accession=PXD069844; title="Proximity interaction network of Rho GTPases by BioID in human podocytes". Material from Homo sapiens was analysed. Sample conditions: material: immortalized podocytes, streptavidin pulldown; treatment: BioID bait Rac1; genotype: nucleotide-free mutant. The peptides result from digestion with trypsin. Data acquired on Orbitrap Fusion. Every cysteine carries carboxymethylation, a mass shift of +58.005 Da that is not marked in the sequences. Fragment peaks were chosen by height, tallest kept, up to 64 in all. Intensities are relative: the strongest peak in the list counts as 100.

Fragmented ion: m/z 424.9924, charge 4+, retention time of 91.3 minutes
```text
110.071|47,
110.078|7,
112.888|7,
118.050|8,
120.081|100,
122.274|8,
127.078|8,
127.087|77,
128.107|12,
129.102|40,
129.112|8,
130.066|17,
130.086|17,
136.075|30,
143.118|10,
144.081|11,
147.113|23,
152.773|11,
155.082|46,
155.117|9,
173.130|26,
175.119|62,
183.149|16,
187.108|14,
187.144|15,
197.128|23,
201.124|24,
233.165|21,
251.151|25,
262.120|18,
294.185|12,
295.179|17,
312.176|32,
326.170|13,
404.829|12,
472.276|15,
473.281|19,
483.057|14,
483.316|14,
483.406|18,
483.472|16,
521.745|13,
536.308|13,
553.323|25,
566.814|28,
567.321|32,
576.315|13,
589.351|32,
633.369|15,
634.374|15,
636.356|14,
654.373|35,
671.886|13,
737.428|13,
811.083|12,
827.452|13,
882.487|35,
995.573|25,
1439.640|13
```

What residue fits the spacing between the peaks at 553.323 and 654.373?
The residue mass of threonine (T) is 101.048, which matches the gap of 101.050.

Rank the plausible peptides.
GPVTPLHLDLTQLHR [almost certain]

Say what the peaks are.
127.087 is a(2) | 175.119 is y(1) | 110.071 is imm H | 155.082 is b(2) | 654.373 is y(5) | 882.487 is y(7) | 312.176 is y(2) | 567.321 is y(9)(2+) isotope | 566.814 is y(9)(2+) | 553.323 is y(4) | 995.573 is y(8) | 636.356 is y(5)-H2O | 576.315 is int. PLHLD | 671.886 is y(11)(2+)